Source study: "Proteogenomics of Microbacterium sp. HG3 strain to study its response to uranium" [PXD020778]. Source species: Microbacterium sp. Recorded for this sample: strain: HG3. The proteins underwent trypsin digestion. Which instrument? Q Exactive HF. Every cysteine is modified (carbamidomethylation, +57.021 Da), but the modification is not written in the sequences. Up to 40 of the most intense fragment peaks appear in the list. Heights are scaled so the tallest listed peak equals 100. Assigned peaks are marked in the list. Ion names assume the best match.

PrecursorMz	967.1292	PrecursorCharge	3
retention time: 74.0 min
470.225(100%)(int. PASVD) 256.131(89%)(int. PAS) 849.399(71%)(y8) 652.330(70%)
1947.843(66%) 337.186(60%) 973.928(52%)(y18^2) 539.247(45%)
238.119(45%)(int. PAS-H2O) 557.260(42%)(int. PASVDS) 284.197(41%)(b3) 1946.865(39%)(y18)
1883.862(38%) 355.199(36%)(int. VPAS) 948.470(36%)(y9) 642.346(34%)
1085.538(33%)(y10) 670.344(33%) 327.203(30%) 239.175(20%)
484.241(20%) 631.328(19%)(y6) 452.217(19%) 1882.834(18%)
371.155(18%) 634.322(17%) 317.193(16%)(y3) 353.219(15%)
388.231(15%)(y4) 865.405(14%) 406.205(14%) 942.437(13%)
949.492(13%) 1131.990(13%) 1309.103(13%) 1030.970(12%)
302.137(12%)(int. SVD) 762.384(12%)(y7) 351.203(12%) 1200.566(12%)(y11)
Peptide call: LAVPASVDSIPSSAM[+15.9949]QEDHVSMGWAAAR (prob. 0.90)
Molecular formula: C123H195N35O42S2; Cleavages seen: 10 of 27; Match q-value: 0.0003; Order taken from the database: L1-V3, P4-I10, P11-E17, G23-W24, A26-R28